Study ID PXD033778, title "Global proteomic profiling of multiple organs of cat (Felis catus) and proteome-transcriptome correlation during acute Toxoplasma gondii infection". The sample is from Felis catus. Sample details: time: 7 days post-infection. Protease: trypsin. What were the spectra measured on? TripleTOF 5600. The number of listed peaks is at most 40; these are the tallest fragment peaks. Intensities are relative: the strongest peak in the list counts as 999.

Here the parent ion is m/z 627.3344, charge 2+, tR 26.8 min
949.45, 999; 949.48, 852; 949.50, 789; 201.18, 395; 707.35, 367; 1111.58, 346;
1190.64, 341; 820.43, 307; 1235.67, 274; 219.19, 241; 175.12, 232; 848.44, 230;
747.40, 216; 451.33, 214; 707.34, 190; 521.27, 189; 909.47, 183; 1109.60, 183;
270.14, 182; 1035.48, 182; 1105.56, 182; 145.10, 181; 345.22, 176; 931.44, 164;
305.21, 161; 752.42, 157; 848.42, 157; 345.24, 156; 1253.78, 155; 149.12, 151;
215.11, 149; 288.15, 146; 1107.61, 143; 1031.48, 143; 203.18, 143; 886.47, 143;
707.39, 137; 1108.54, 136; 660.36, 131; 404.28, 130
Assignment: [iTRAQ8plex]-TTSWELGR
Confidence: high, 90%
Theoretical neutral mass: 1252.6719 Da | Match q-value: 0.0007 | Neutral mass: 1252.654 Da | Stretches of unproven order: T2-S3, W4-E5, L6-G7
Identified fragments:
175.12,y1
345.22,y3
660.36,y5
848.42,y7
909.47,b5
215.11,y2-17
305.21,intact tag